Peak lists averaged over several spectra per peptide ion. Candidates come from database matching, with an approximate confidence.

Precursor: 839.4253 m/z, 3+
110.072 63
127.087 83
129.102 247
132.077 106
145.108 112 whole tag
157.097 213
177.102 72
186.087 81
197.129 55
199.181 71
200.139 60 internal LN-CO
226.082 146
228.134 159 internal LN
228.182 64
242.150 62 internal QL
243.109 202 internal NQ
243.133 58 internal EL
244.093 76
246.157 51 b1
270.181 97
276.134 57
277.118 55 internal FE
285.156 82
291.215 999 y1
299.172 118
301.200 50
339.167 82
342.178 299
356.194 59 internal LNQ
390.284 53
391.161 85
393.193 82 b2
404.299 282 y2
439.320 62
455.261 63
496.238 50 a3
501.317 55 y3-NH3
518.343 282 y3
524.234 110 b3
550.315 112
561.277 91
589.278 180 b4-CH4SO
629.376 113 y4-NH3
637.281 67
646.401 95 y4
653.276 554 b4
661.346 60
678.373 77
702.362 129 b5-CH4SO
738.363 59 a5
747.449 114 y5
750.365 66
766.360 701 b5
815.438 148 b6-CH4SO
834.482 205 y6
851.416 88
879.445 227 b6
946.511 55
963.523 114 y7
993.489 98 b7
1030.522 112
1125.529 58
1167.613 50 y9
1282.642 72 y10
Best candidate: [+144.1021]-TM[+15.9949]MELLNQLDGFESTQNIK[+144.1021]
Confidence: probable
Alternatives: [+144.1021]-TMM[+15.9949]ELLNQLDGFESTQNIK[+144.1021] (unlikely)
Positional isomers that this scan does not fully resolve.
Mods: an iTRAQ 4-plex tag on the N-terminus, oxidation on M2 and an iTRAQ 4-plex tag on K19
Molecular formula: C102[13C]6H178N26[15N]2O36S2
Theoretical neutral mass: 2515.2542 Da
Share of listed intensity explained: 64%
Order taken from the database: Q8-L9, G11-F12

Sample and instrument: Taxonomy: Plasmodium falciparum. The fragmentation method was HCD.